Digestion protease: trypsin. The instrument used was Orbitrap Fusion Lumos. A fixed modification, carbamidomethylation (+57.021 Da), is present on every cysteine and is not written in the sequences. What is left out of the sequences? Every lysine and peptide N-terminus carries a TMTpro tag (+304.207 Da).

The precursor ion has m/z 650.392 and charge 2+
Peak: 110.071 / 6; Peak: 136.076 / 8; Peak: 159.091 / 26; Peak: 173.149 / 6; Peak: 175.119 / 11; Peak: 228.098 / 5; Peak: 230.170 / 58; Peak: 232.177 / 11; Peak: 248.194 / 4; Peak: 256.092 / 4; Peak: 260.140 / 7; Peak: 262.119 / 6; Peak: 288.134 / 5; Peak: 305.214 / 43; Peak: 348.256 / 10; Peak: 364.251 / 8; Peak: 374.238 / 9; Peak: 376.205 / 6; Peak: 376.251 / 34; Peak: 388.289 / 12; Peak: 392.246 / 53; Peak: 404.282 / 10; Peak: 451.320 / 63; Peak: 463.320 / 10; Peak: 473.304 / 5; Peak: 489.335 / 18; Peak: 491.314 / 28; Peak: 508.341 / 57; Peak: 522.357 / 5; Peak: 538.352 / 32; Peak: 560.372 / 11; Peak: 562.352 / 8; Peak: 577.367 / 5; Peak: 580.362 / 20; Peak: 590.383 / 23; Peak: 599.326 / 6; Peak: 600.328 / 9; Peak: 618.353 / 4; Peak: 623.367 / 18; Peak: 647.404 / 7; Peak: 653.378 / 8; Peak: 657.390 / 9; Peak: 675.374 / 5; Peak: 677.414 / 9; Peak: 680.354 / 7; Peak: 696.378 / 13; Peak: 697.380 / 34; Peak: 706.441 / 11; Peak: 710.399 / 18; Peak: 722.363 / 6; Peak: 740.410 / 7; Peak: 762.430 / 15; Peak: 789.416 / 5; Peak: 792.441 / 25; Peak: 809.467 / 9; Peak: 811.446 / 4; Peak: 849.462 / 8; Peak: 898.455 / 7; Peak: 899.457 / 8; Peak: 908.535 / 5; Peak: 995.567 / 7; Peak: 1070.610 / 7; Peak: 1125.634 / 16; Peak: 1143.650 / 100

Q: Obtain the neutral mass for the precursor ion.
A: Multiplying (m/z − 1.00728) by 2 gives a neutral mass of 1298.769 Da.

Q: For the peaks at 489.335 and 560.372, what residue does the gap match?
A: Observed difference: 71.037. Matching residue: alanine (A). Residue mass: 71.037.

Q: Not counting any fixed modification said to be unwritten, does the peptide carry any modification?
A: Yes. To report: deamidation on N5.

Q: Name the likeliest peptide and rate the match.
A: AIASN(deam)SK
Estimated probability: 99%

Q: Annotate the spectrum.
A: {"intact tag": 305.214, "a1": 348.256, "b1": 376.251, "y1": 451.320, "b2": 489.335, "y2": 538.352, "b3": 560.372, "b4": 647.404, "y3": 653.378, "y4": 740.410, "b5": 762.430, "y5": 811.446, "b6": 849.462}

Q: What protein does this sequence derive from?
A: Erlin-1 (Erlin1, Q91X78), residues 290 to 296 (shared; other genes: 1).

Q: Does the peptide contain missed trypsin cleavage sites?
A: Zero missed sites.

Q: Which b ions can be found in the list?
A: b1, b2, b3, b4, b5 and b6.